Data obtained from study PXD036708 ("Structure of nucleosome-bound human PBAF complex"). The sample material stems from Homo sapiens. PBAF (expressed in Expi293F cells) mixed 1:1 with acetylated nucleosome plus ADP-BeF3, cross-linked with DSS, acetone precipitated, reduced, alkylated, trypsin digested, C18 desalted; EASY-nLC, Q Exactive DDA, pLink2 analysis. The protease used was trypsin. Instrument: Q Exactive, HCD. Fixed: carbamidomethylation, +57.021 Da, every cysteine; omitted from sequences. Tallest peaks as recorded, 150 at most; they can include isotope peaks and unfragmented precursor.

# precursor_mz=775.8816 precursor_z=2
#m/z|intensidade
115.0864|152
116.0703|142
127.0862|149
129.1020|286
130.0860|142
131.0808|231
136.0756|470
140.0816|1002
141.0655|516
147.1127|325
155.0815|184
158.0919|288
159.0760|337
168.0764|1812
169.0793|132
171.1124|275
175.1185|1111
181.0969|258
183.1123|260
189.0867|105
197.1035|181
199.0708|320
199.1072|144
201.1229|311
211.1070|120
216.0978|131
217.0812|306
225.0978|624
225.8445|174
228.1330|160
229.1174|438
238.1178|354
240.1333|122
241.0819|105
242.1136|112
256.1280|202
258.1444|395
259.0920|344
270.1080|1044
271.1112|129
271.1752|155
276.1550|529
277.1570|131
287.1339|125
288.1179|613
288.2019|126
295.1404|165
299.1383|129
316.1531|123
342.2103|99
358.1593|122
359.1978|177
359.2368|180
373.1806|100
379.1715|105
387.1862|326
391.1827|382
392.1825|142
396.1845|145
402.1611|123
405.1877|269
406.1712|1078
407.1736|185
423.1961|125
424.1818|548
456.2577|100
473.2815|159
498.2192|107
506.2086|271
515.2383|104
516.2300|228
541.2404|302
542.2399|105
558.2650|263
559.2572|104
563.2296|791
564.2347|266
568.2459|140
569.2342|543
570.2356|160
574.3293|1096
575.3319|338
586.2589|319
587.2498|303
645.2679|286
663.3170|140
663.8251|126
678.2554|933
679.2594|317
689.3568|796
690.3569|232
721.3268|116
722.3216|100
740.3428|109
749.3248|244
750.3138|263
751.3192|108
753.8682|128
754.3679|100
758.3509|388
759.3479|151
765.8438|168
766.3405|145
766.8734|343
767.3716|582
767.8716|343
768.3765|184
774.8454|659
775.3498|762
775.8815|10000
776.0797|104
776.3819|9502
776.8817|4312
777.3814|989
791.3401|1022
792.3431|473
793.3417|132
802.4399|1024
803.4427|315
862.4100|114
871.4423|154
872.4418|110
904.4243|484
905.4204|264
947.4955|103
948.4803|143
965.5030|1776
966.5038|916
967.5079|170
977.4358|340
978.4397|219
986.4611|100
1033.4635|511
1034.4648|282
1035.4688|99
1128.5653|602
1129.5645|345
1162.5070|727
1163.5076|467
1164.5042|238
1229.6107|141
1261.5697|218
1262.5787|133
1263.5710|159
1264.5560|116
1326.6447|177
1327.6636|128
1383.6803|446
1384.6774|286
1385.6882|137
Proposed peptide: unassigned
Measured neutral mass: 1549.749 Da